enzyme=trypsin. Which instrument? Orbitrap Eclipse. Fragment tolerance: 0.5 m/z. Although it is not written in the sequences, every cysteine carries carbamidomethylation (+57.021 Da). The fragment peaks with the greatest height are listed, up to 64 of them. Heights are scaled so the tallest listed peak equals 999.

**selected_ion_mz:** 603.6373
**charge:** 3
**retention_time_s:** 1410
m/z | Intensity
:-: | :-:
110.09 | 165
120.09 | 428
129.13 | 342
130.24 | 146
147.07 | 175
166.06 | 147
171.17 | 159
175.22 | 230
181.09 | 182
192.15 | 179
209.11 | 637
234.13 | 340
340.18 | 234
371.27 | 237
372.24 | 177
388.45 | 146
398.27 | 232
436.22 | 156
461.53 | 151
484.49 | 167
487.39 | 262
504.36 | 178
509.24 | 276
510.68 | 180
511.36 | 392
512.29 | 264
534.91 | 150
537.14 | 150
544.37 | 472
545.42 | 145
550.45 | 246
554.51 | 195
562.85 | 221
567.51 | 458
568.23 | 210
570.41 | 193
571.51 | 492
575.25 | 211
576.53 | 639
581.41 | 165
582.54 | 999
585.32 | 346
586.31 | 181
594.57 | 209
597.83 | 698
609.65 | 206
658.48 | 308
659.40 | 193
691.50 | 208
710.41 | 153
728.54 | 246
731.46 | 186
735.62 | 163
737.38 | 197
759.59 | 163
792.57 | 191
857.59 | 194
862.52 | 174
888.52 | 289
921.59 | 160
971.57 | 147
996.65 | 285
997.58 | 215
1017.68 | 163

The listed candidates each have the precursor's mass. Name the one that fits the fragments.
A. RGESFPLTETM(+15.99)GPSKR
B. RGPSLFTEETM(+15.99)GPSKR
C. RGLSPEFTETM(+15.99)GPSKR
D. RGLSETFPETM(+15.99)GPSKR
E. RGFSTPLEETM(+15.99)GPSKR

(B)

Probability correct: 99%
Identified fragments: 175.22 [y(1) +R]; 487.39 [y(4) +PSK]; 544.37 [y(5) +G]; 691.50 [y(6) +M(+15.99)]; 792.57 [y(7) +T]; 921.59 [y(8) +E]; 461.53 [y(8)++]; 576.53 [y(10)++ +TE]; 398.27 [b(4)]; 511.36 [b(5) +L]; 658.48 [b(6) +F]; 759.59 [b(7) +T]; 888.52 [b(8) +E]; 1017.68 [b(9) +E]; 509.24 [b(9)++]; 710.41 [b(13)++]; 567.51 [y(10)-H2O++]; 129.13 [a(1)]; 731.46 [a(7)]; 597.83 [precursor-H2O+++]; 120.09 [immonium F]; 545.42 [y(5) 13C]